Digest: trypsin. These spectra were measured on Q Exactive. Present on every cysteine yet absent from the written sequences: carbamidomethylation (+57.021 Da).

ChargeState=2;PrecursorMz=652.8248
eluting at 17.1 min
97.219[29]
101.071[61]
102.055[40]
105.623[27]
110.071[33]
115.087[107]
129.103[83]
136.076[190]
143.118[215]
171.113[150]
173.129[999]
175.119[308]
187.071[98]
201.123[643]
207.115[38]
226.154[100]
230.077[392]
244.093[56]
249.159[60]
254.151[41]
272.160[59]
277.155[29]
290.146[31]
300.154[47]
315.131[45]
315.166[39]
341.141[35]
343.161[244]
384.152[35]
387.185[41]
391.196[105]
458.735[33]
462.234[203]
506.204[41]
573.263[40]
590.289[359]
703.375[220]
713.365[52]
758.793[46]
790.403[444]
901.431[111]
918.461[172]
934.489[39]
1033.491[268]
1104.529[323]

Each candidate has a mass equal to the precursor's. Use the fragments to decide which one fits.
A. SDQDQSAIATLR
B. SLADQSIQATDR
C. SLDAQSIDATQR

B; SLADQSIQATDR. Tally of matched b and y ions: 1 for A, 13 for B and 9 for C.

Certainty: 99%
Fragment matches:
101.071: imm Q
173.129: a2
175.119: y1
187.071: internal-AD
201.123: b2
244.093: internal-DQ
254.151: b3-18
272.160: b3
290.146: y2
300.154: internal-LAD
315.131: internal-ADQ
387.185: b4
391.196: y3
462.234: y4
573.263: y5-17
590.289: y5
703.375: y6
790.403: y7
901.431: y8-17
918.461: y8
1033.491: y9
1104.529: y10